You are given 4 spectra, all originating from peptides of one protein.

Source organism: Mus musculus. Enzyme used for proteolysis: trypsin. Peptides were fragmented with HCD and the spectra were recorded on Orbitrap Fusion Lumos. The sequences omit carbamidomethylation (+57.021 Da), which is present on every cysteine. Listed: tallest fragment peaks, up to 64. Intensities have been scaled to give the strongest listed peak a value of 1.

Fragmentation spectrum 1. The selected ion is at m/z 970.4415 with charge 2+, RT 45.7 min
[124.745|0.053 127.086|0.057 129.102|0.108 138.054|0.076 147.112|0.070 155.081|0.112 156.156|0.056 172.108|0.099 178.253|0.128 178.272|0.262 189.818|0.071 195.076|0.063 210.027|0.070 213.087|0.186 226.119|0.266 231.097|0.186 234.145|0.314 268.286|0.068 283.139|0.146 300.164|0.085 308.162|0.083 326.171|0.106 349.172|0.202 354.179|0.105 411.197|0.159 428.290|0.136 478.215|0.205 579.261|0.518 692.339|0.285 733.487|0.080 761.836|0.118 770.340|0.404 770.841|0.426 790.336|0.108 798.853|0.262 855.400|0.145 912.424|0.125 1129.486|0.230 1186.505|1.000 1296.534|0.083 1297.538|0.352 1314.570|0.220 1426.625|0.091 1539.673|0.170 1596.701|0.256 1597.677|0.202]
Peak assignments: 1186.505 is y11 | 579.261 is y5 | 770.841 is y14²⁺ M+1 | 770.340 is y14²⁺ | 1297.538 is y12-NH3 | 234.145 is y2 | 692.339 is y6 | 226.119 is internal PQ | 798.853 is y15²⁺ | 1596.701 is y15 | 1129.486 is y10 | 1314.570 is y12 | 478.215 is y4 | 349.172 is y3 | 213.087 is b2-H2O | 231.097 is b2 | 1539.673 is y14 | 411.197 is internal GPQQ | 283.139 is internal GPQ | 855.400 is y7 | 912.424 is y8 | 761.836 is y14-NH3²⁺ | 155.081 is internal GP | 129.102 is y1-H2O | 790.336 is y15-NH3²⁺ | 326.171 is b3-H2O | 354.179 is internal PQQ | 1296.534 is y12-H2O | 147.112 is y1 | 127.086 is internal GP-CO
Proposed peptide: ETIGPQQGCGGYLTEDSK
Estimated confidence: confident, 99%

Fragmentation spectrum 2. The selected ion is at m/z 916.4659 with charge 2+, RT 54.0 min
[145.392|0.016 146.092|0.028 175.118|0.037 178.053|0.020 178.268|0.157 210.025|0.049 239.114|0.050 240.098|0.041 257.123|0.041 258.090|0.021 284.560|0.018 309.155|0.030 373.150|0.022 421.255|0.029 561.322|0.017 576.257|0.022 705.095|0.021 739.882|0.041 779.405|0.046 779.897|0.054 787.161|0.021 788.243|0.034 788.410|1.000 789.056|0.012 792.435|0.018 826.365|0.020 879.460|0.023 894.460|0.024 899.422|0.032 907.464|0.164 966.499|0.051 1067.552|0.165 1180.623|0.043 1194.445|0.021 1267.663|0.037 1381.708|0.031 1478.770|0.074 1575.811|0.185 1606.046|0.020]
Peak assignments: 788.410 is y15²⁺ | 1575.811 is y15 | 1067.552 is y10 | 907.464 is parent-H2O²⁺ | 1478.770 is y14 | 779.897 is y15-NH3²⁺ | 966.499 is y9 | 239.114 is b2-H2O | 779.405 is y15-H2O²⁺ | 1180.623 is y11 | 257.123 is b2 | 240.098 is b2-NH3 | 739.882 is y14²⁺ | 175.118 is y1 | 1267.663 is y12 | 1381.708 is y13 | 309.155 is internal PPN | 421.255 is y3 | 879.460 is y8 | 792.435 is y7
Proposed peptide: QQPPNSITSSGNSLFVR
Estimated confidence: confident, 99%

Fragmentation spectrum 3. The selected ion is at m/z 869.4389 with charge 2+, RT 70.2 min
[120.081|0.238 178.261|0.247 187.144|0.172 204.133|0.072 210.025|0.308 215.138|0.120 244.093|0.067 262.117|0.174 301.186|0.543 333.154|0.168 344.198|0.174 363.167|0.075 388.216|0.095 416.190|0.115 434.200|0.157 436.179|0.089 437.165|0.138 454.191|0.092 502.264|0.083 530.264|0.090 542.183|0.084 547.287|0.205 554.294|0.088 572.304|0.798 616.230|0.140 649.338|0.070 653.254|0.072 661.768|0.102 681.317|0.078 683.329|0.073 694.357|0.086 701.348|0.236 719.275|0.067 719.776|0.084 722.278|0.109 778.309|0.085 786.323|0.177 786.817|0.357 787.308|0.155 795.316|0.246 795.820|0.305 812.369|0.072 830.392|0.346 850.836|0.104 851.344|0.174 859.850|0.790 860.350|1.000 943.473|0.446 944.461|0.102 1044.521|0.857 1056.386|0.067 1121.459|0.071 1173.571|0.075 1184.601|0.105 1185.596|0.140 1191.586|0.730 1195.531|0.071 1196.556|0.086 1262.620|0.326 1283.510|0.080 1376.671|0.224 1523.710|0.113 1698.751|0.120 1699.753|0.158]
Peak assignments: 1044.521 is y10 | 572.304 is y6 | 1191.586 is y11 | 301.186 is y3 | 943.473 is y9 | 830.392 is y8 | 1262.620 is y12 | 120.081 is F immonium | 701.348 is y7 | 1376.671 is y13 | 547.287 is b5 | 344.198 is b3-H2O | 262.117 is internal FN | 187.144 is a2 | 333.154 is internal FNA | 434.200 is internal TFNA | 215.138 is b2 | 1523.710 is y14 | 388.216 is y4 | 530.264 is b5-NH3 | 554.294 is y6-H2O | 694.357 is b6 | 363.167 is internal TFN | 1173.571 is y11-H2O | 683.329 is y7-H2O | 812.369 is y8-H2O | 204.133 is y2
Proposed peptide: LTFNAFTLEEPSSPGK
Estimated confidence: confident, 99%

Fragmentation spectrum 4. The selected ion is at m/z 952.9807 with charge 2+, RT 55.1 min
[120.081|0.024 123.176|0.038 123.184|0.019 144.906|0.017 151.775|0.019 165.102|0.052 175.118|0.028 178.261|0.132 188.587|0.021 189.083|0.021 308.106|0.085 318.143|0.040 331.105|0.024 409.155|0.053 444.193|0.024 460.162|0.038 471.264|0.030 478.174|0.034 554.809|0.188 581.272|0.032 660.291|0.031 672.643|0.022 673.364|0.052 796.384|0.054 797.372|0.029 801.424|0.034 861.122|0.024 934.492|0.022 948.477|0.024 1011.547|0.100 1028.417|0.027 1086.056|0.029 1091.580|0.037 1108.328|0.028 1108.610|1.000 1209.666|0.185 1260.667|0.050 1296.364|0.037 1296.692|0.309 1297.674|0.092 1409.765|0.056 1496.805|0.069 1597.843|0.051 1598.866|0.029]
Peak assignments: 1108.610 is y11 | 1296.692 is y13 | 554.809 is y11²⁺ | 1209.666 is y12 | 1011.547 is y10 | 308.106 is b2 | 1496.805 is y15 | 1409.765 is y14 | 409.155 is b3 | 673.364 is y7 | 1597.843 is y16 | 1091.580 is y11-NH3 | 478.174 is b4-H2O | 801.424 is y8 | 471.264 is y5 | 175.118 is y1 | 120.081 is F immonium
Proposed peptide: FCTSLSTPPLQTTGPAAR
Estimated confidence: confident, 99%

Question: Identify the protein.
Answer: Cubilin (Cubn, Q9JLB4).